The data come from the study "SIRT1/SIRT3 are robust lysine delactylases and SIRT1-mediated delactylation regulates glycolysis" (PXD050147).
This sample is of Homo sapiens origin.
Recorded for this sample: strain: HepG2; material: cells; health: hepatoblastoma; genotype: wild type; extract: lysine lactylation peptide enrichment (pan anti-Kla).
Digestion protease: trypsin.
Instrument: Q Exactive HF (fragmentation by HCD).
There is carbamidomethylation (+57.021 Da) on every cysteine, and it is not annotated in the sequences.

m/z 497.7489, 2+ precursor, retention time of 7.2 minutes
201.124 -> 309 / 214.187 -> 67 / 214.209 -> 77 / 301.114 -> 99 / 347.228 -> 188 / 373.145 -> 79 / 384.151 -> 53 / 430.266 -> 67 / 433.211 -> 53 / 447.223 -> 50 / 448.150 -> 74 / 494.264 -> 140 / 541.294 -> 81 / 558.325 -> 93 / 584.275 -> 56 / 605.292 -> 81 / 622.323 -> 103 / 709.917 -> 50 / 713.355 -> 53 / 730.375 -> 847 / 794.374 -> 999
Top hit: TVGDQM[Oxidation]K[Lactyl]K - likely
Measured neutral mass: 993.483 Da
Assignments:
- 347.228: y2
- 494.264: y3
- 622.323: y4
- 794.374: y6
- 447.223: y7++
- 201.124: b2
- 430.266: y3-CH4SO
- 558.325: y4-CH4SO
- 605.292: y4-NH3
- 730.375: y6-CH4SO
- 301.114: GDQ internal
- 448.150: GDQM[Oxidation] internal